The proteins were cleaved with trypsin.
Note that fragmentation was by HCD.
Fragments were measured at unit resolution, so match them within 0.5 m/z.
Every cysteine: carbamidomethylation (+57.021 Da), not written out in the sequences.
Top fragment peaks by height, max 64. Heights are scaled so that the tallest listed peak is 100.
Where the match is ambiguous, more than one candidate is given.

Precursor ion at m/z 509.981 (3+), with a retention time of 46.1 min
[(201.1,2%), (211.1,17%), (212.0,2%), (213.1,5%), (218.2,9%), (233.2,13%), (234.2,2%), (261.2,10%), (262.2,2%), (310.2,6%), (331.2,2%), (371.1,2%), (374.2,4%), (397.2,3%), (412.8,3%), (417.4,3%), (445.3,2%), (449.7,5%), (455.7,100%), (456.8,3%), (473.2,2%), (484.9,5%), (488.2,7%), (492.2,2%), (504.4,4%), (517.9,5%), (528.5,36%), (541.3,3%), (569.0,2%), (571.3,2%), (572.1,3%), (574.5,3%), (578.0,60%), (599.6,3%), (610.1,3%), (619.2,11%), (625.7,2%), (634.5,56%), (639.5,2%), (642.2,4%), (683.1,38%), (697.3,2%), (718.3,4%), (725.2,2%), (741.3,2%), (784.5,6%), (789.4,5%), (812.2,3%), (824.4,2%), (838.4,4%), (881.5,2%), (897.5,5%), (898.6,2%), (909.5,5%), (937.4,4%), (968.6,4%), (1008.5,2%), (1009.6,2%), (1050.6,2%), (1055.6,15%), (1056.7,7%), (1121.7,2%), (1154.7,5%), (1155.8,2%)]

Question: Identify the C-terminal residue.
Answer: Lysine (K).

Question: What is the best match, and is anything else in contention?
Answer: YPLVSALSRPLIAK (secure)

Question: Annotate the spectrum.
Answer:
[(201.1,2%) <?>, (211.1,17%) <?>, (212.0,2%) <?>, (213.1,5%) <?>, (218.2,9%) <y2>, (233.2,13%) <a2>, (234.2,2%) <?>, (261.2,10%) <b2>, (262.2,2%) <?>, (310.2,6%) <?>, (331.2,2%) <y3>, (371.1,2%) <?>, (374.2,4%) <b3>, (397.2,3%) <?>, (412.8,3%) <?>, (417.4,3%) <?>, (445.3,2%) <?>, (449.7,5%) <?>, (455.7,100%) <y13^3>, (456.8,3%) <?>, (473.2,2%) <b4>, (484.9,5%) <y9^2>, (488.2,7%) <?>, (492.2,2%) <?>, (504.4,4%) <?>, (517.9,5%) <?>, (528.5,36%) <y10^2>, (541.3,3%) <y5>, (569.0,2%) <?>, (571.3,2%) <?>, (572.1,3%) <?>, (574.5,3%) <?>, (578.0,60%) <y11^2>, (599.6,3%) <?>, (610.1,3%) <?>, (619.2,11%) <?>, (625.7,2%) <?>, (634.5,56%) <y12^2>, (639.5,2%) <?>, (642.2,4%) <?>, (683.1,38%) <y13^2>, (697.3,2%) <?>, (718.3,4%) <?>, (725.2,2%) <?>, (741.3,2%) <?>, (784.5,6%) <y7>, (789.4,5%) <?>, (812.2,3%) <?>, (824.4,2%) <?>, (838.4,4%) <?>, (881.5,2%) <?>, (897.5,5%) <y8>, (898.6,2%) <y8 M+1>, (909.5,5%) <?>, (937.4,4%) <?>, (968.6,4%) <y9>, (1008.5,2%) <?>, (1009.6,2%) <?>, (1050.6,2%) <?>, (1055.6,15%) <y10>, (1056.7,7%) <y10 M+1>, (1121.7,2%) <?>, (1154.7,5%) <y11>, (1155.8,2%) <y11 M+1>]